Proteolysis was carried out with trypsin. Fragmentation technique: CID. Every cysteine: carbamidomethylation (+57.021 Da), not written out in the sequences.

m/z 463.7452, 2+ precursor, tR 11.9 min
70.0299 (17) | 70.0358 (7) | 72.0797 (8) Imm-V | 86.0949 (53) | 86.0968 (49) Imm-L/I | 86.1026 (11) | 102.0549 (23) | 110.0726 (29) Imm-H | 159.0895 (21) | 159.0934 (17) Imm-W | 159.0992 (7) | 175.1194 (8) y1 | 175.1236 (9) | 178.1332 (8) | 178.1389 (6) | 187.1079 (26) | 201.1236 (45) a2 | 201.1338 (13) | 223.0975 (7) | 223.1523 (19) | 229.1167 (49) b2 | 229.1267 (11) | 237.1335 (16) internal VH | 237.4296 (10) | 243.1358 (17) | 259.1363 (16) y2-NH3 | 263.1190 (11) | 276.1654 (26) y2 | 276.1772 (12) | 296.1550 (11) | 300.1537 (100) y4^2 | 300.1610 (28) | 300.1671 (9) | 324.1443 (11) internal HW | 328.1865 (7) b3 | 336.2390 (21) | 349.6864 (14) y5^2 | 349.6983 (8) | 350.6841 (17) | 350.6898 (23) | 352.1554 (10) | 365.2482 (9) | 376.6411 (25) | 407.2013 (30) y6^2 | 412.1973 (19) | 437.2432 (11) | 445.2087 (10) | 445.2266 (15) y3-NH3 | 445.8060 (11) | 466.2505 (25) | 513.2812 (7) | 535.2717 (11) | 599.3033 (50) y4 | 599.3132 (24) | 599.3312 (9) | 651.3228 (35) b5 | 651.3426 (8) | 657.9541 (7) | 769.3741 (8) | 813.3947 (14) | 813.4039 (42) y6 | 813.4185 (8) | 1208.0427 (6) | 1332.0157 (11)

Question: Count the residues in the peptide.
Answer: Number of residues: 7.

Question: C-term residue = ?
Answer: Arginine, i.e. R.

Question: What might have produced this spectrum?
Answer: IDVHWTR, 95%

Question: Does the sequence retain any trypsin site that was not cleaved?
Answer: Zero missed sites.

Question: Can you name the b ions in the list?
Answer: b2, b3 and b5.